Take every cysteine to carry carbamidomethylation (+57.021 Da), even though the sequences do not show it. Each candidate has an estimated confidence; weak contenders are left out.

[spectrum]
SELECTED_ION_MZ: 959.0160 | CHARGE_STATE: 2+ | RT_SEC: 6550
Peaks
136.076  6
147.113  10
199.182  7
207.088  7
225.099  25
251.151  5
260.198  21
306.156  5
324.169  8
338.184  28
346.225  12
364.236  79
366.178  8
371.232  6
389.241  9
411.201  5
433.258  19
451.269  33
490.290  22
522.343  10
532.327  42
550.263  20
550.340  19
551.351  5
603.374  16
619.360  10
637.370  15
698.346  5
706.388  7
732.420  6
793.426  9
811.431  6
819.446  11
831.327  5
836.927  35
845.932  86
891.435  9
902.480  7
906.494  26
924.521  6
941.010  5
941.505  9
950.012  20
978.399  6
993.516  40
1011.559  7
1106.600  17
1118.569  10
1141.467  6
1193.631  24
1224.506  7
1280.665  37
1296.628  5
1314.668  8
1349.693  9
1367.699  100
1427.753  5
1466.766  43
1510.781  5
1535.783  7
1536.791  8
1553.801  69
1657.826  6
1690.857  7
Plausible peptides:
  LLHSVSSSLSSSELTELK, 0.99
Modified residues: none
Chemical formula: C82H141N21O31
Share of listed intensity explained: 88%
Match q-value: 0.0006
Source protein: FAS-associated death domain protein (FADD, Q13158)
Position in protein: 7-24
Organism: Homo sapiens
Measured neutral mass: 1916.017 Da
Termini: one end was not made by the enzyme
Matched peaks: 1367.699 (y13); 845.932 (y16^2); 364.236 (b3); 1553.801 (y15); 1466.766 (y14); 532.327 (b5-18); 993.516 (y9); 1280.665 (y12); 836.927 (y16-18^2); 451.269 (b4); 338.184 (int LHS); 225.099 (int HS); 1193.631 (y11); 490.290 (y4); 260.198 (y2); 950.012 (prec-18^2); 433.258 (b4-18); 550.340 (b5); 1106.600 (y10); 603.374 (y5); 637.370 (b6); 346.225 (b3-18); 819.446 (y7); 147.113 (y1); 522.343 (a5); 619.360 (b6-18); 1349.693 (y13-18); 793.426 (b8-18); 389.241 (y3); 324.169 (int HSV); 1536.791 (y15-18 iso1); 1314.668 (b13); 902.480 (y17^2); 1535.783 (y15-18); 1011.559 (b10); 207.088 (int HS-18); 1690.857 (y16); 199.182 (a2); 706.388 (b7-18); 924.521 (b9); 371.232 (y3-18); 732.420 (y6); 1657.826 (b16); 811.431 (b8); 251.151 (int LH); 1427.753 (b14); 306.156 (int HSV-18); 1510.781 (b15-18); 411.201 (int HSVS)

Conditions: The sample under study is from Homo sapiens. Conditions of this sample: strain: HEK293T; material: cells; genotype: overexpression of Flag-tagged human RIPK1; treatment: anti-Flag pull-down of Flag-RIPK1; extract: anti-Flag immunoprecipitate, in-gel tryptic digest. The protein sample was treated with trypsin for digestion. MS2 spectra: HCD, acquired on Orbitrap Fusion.